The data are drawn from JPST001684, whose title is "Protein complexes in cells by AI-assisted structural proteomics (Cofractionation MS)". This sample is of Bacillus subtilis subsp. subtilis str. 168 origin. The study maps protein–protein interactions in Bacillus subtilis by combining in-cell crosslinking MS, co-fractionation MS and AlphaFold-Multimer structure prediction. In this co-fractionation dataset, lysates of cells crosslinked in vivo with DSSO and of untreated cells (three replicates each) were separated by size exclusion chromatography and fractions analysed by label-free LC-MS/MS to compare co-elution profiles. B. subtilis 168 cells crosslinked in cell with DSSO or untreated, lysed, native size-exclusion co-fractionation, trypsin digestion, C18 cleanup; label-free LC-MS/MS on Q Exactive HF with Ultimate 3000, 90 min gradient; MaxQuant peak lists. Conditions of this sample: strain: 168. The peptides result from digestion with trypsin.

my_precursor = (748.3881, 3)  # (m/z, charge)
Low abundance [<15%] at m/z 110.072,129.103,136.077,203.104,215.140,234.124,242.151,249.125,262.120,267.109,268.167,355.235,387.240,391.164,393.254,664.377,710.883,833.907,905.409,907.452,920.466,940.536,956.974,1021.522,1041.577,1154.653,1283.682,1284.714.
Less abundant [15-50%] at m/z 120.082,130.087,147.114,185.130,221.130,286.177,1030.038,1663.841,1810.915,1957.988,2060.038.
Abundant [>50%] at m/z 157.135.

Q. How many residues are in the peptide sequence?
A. 18 residues in total.

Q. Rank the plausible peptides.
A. ALTFFNEHELTYLRDFVK [99%]

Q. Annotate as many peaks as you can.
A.
ion	m/z
immonium H	110.072
immonium F	120.082
y(1)-H2O+	129.103
y(1)-NH3+	130.087
immonium Y	136.077
y(1)+	147.114
a(2)+	157.135
b(2)+	185.130
int LT	215.140
int TF-CO	221.130
int FN-CO	234.124
int TF	249.125
int FN	262.120
int EH	267.109
b(3)-H2O+	268.167
b(3)+	286.177
int FNE	391.164
y(3)+	393.254
y(5)+	664.377
y(11)++	710.883
y(7)+	940.536
y(16)-NH3++	1021.522
y(8)+	1041.577
y(9)+	1154.653
y(10)+	1283.682
y(13)+	1663.841
y(14)+	1810.915
y(15)+	1957.988

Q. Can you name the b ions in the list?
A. b2 and b3.

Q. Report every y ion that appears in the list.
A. y1, y3, y5, y7, y8, y9, y10, y11, y13, y14 and y15.